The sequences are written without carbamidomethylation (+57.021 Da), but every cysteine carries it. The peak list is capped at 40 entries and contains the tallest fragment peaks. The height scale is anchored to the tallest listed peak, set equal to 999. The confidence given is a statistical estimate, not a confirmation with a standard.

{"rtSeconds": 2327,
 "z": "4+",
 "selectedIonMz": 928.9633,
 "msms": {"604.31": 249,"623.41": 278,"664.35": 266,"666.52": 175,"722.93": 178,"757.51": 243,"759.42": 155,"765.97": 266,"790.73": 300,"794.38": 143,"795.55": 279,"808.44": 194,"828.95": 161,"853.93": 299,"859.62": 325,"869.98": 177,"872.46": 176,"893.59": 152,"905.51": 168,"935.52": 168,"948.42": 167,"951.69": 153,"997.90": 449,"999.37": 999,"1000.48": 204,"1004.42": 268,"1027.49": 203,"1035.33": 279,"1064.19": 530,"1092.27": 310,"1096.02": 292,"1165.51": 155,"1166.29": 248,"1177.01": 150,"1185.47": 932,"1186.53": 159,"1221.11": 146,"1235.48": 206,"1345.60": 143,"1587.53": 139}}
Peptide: SGARVDYQTGPIVWGEPGTNGQHAFYQLIHQGTK
Match probability: 0.60
Also possible: none of these, probability 0.40
Assignments: 999.37 (y18++), 1092.27 (y20++), 1185.47 (y21++), 790.73 (y21+++), 893.59 (y24+++), 623.41 (b12++), 765.97 (b14++), 794.38 (b15++), 666.52 (y18+++ or y6-NH3), 1035.33 (b10 or b20-NH3++)

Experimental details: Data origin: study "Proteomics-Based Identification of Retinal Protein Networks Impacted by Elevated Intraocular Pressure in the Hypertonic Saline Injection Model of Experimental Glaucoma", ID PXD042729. The sample was taken from Rattus norvegicus. Conditions of this sample: strain: Brown Norway; material: retina. Proteins were subjected to digestion with trypsin. Mass spectrometer used: LTQ Orbitrap Velos. Expect fragment mass errors of up to 0.5 m/z.